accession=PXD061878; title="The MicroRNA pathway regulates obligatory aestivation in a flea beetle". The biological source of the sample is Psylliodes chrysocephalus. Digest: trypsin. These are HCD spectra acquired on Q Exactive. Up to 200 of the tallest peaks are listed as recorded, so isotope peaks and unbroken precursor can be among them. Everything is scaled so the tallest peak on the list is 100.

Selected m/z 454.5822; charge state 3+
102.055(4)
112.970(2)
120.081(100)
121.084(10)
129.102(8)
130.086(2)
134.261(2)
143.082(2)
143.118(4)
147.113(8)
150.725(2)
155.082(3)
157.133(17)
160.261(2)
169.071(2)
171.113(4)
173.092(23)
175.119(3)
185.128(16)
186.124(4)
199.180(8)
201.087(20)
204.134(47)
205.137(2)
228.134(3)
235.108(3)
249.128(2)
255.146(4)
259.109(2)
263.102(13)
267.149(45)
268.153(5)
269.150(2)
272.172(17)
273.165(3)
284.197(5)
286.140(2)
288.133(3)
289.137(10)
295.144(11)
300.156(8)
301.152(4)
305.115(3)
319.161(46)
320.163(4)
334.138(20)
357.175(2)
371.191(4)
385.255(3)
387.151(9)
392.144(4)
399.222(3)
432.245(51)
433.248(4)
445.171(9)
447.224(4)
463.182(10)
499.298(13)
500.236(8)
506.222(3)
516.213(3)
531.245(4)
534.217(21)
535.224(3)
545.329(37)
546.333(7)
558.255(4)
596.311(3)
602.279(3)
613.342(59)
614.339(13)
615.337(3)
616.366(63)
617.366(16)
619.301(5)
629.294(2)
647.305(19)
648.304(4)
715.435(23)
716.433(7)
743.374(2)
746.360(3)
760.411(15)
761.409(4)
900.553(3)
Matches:
  AEFDALVALIDGK - 0.99
Precursor mass error: +0.7 ppm
Protein match: PPPDE domain-containing protein (PSYICH_LOCUS9879, A0A9P0GHG8)
Order not shown by the fragments: A1-E2, F3-D4
Fragment matches: 102.055 immonium E | 120.081 immonium F | 121.084 immonium F iso1 | 129.102 y1-H2O | 130.086 y1-NH3 | 143.118 internal-VA-CO | 147.113 y1 | 157.133 internal-AL-CO | 171.113 internal-VA | 173.092 a2 | 185.128 internal-AL | 186.124 y2-H2O | 201.087 b2 | 204.134 y2 | 205.137 y2 iso1 | 235.108 internal-FD-CO | 263.102 internal-FD | 273.165 y5 2+ | 284.197 internal-ALV | 286.140 internal-IDG | 300.156 internal-DAL | 301.152 y3-H2O | 319.161 y3 | 320.163 y3 iso1 | 334.138 internal-FDA | 392.144 internal-EFD | 399.222 internal-DALV | 432.245 y4 | 433.248 y4 iso1 | 445.171 b4-H2O | 447.224 internal-FDAL | 463.182 b4 | 506.222 a5 | 516.213 b5-H2O | 534.217 b5 | 535.224 b5 iso1 | 545.329 y5 | 546.333 y5 iso1 | 616.366 y6 | 617.366 y6 iso1 | 629.294 b6-H2O | 647.305 b6 | 648.304 b6 iso1 | 715.435 y7 | 716.433 y7 iso1